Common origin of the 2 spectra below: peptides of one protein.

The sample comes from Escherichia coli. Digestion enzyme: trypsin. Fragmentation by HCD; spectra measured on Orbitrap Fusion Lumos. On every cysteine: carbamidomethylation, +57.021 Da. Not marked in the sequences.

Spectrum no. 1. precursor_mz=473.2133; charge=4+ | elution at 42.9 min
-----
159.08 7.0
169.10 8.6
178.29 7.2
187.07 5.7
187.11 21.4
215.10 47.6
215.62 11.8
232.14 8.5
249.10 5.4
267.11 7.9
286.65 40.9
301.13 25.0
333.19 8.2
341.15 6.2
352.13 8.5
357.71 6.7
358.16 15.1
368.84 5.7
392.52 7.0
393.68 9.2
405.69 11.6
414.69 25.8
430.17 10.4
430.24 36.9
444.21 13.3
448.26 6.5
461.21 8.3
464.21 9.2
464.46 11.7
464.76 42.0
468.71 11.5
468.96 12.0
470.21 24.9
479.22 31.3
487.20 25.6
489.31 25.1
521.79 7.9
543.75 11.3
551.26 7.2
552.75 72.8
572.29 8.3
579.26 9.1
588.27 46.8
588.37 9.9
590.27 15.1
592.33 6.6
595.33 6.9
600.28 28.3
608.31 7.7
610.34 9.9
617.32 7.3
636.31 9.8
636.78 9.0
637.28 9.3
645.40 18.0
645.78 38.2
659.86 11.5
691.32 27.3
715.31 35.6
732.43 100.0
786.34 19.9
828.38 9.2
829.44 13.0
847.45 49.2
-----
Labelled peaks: y2 +GR = 232.14, y3 +T = 333.19, y4 +P = 430.24, y4²⁺ = 215.62, y5 +C = 590.27, y6 +T = 691.32, y7 +H = 828.38, y7²⁺ = 414.69, y8²⁺ +E = 479.22, y9²⁺ +F = 552.75, y9³⁺ = 368.84, y10²⁺ +A = 588.27, y10³⁺ = 392.52, y11²⁺ +D = 645.78, b2 +YH = 301.13, b3 +E = 430.17, b4 +G = 487.20, b5 +L = 600.28, b6 +D = 715.31, b6²⁺ = 358.16, b7 +A = 786.34, b7²⁺ = 393.68, y7-H2O²⁺ = 405.69, y8-H2O²⁺ = 470.21, y9-H2O²⁺ = 543.75, y10-H2O²⁺ = 579.26, y11-H2O²⁺ = 636.78, a5 = 572.29, p-H2O⁴⁺ = 468.71, p-NH3⁴⁺ = 468.96, TG internal = 159.08, EG internal = 187.07, HE-H2O internal = 249.10, HE internal = 267.11, y11-H2O²⁺ iso1 = 637.28
Sequence: YHEGLDAFEHTCPTGR
Posterior probability: 0.99

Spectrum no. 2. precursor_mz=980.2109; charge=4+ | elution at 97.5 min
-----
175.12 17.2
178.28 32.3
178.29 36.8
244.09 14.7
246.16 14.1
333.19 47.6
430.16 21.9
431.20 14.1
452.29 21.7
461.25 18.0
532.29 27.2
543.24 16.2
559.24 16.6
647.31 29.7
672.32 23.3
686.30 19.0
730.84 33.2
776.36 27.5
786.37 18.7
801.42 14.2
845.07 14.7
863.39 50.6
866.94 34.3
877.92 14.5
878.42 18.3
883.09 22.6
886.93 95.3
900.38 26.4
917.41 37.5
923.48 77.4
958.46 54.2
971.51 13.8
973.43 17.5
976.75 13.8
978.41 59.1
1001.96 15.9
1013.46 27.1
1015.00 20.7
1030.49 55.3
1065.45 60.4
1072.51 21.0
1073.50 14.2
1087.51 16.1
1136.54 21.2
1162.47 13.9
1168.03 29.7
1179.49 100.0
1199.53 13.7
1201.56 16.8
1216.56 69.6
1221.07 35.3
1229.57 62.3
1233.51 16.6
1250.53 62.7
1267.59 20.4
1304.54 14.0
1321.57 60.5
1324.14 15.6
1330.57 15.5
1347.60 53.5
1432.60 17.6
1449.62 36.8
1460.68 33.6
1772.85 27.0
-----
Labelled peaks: y1 +R = 175.12, y2 +A = 246.16, y3 +S = 333.19, y4 +Q = 461.25, y5 +A = 532.29, y6 +D = 647.31, y7 +E = 776.36, y8 +S = 863.39, y9 +D = 978.41, y10 +S = 1065.45, y11 +N = 1179.49, y12 +A = 1250.53, y13 +A = 1321.57, y14 +Q = 1449.62, y17 +PLL = 1772.85, y17²⁺ = 886.93, y18²⁺ +E[Methyl] = 958.46, y19²⁺ +I = 1015.00, y20²⁺ +D = 1072.51, y21²⁺ +Q = 1136.54, y23²⁺ +GE = 1229.57, b5 = 559.24, b6 +L = 672.32, b7 +N = 786.37, b8 +M = 917.41, b9 +L = 1030.49, b10 +G = 1087.51, b11 +E = 1216.56, b12 +M = 1347.60, b13 +I = 1460.68, y11-NH3 = 1162.47, y12-NH3 = 1233.51, y13-NH3 = 1304.54, y14-NH3 = 1432.60, y17-H2O²⁺ = 877.92, y17-NH3²⁺ = 878.42, y23-NH3²⁺ = 1221.07, b8-NH3 = 900.38, b9-NH3 = 1013.46, b11-NH3 = 1199.53, b12-NH3 = 1330.57, QD internal = 244.09, GEQD internal = 430.16, MLGE internal = 431.20, PLLQ internal = 452.29
Sequence: LSNDELNMLGEMIGEQDIE[Methyl]PLLQAANSDSEDAQSAR
Posterior probability: 0.90

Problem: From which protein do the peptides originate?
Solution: RNA polymerase-associated protein RapA (rapA, P60241).

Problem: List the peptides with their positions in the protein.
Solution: LSNDELNMLGEMIGEQDIEPLLQAANSDSEDAQSAR (365-400), YHEGLDAFEHTCPTGR (625-640).

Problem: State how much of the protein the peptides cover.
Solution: 52 of 968 residues (5%).